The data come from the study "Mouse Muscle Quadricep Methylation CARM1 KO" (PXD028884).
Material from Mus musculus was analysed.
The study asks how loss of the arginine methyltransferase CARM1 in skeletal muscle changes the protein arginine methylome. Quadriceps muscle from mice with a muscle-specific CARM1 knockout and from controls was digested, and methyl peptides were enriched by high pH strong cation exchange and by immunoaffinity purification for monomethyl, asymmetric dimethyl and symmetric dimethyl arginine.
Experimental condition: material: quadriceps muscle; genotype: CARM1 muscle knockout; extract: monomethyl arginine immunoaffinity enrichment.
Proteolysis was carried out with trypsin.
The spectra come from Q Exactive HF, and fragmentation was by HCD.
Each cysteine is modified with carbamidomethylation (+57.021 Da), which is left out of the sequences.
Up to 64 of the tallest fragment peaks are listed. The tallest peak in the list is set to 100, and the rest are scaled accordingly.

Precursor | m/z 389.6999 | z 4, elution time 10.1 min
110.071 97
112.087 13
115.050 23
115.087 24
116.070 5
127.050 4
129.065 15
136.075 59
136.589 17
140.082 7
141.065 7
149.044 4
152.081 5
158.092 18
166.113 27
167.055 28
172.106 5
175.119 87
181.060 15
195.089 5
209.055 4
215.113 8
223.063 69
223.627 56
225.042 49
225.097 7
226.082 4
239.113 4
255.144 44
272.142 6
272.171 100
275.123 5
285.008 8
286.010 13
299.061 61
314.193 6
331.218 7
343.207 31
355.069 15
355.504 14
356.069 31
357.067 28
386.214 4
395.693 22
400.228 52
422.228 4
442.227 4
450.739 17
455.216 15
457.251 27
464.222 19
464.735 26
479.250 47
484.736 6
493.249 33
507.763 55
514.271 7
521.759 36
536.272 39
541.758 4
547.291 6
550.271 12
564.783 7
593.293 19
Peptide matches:
  SGR[Methyl]GTGR[Methyl]GGGGGGGGGAPR (confidence 0.70)
Neutral mass: 1554.770 Da
Marked peaks:
  175.119 y1
  272.171 y2
  136.589 y2(2+)
  343.207 y3
  172.106 y3(2+)
  400.228 y4
  457.251 y5
  514.271 y6
  158.092 b3(2+)
  464.735 b11(2+)
  493.249 b12(2+)
  521.759 b13(2+)
  550.271 b14(2+)
  255.144 y2-NH3
  127.050 b2-H2O
  484.736 b12-NH3(2+)
  541.758 b14-NH3(2+)
  386.214 int. GR[Methyl]GT
  112.087 imm R-NH3